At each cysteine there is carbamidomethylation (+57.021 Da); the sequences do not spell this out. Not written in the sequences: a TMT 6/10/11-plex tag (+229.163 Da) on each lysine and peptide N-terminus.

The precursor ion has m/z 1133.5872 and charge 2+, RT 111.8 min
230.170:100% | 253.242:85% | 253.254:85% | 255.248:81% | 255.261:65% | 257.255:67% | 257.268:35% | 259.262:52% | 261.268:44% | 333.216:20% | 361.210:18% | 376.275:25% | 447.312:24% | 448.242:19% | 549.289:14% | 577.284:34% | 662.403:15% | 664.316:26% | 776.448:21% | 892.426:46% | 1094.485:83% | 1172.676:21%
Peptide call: MSESLDSDPSLVNSQAK
Confidence: confident, 99%
Mass error: +1.5 ppm
Explained intensity: 47%
Bonds covered: 10 of 16
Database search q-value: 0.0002
From protein: Ras-related protein Rab-3C (MGAL_10B039024, A0A8B6FZN1)
Residues: 135-151
Protein's organism: Mytilus galloprovincialis
Observed mass: 2265.160 Da
Order not shown by the fragments: L5-D6, S7-D8, P9-V12, S14-Q15
Peaks accounted for: 376.28: y1 | 447.31: y2 | 662.40: y4 | 776.45: y5 | 1172.68: y9 | 361.21: b1 | 448.24: b2 | 577.28: b3 | 664.32: b4 | 892.43: b6 | 1094.49: b8 | 333.22: a1 | 549.29: a3 | 230.17: cleaved tag

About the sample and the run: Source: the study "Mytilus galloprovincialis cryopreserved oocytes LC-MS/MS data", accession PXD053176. This sample is of Mytilus galloprovincialis origin. Recorded for this sample: material: oocytes; multiplexed conditions: seawater control, DMSO 1.5 M, ethylene glycol 1.5 M, each cryoprotectant with flash freezing or monitored slow freezing; fraction: 3. Enzymatic digestion was performed using trypsin. Recorded on LTQ Orbitrap Elite.